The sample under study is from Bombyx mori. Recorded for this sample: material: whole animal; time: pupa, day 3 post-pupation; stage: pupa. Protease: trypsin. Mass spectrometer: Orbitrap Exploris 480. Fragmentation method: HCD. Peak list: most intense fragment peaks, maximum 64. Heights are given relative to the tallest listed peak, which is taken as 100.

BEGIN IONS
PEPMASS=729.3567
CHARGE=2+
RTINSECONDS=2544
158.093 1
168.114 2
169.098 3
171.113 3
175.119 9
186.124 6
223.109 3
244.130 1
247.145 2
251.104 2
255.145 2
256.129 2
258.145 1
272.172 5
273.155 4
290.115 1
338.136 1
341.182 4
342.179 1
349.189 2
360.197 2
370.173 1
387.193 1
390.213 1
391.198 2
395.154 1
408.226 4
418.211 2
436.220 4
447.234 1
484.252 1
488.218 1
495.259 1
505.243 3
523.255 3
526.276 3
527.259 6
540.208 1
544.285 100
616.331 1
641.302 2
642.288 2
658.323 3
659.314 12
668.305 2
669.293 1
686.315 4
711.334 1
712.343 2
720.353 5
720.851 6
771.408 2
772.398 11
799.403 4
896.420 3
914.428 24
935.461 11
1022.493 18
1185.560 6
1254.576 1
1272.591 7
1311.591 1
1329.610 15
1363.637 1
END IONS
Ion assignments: 175.119 -> y1 +R, 360.197 -> y3 +GQ, 447.234 -> y4 +S, 544.285 -> y5 +P, 659.314 -> y6 +D, 772.398 -> y7 +I, 935.461 -> y8 +Y, 1022.493 -> y9 +S, 1185.560 -> y10 +Y, 1272.591 -> y11 +S, 1329.610 -> y12 +G, 186.124 -> b2 +KG, 273.155 -> b3 +S, 436.220 -> b4 +Y, 523.255 -> b5 +S, 686.315 -> b6 +Y, 799.403 -> b7 +I, 914.428 -> b8 +D, 158.093 -> y1-17, 526.276 -> y5-18, 527.259 -> y5-17, 641.302 -> y6-18, 1254.576 -> y11-18, 1311.591 -> y12-18, 168.114 -> b2-18, 169.098 -> b2-17, 255.145 -> b3-18, 256.129 -> b3-17, 418.211 -> b4-18, 505.243 -> b5-18, 668.305 -> b6-18, 669.293 -> b6-17, 391.198 -> b7-18^2, 896.420 -> b8-18, 408.226 -> a4, 495.259 -> a5, 658.323 -> a6, 771.408 -> a7, 720.353 -> precursor-18^2, 223.109 -> int SY-28, 251.104 -> int SY, 338.136 -> int SYS, 370.173 -> int PSGQ, 395.154 -> int GSYS, 720.851 -> precursor-18^2 M+1
First choice: KGSYSYIDPSGQR
P(correct): 99%
Other possibilities: -
PTMs: none; Formula: C63H96N18O22; Explained intensity: 90%; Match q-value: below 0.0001; Source protein: Putative cuticle protein (BmorCPR10, C0H6K1); Residues: 73-85; Species: Bombyx mori; Precursor neutral mass: 1456.699 Da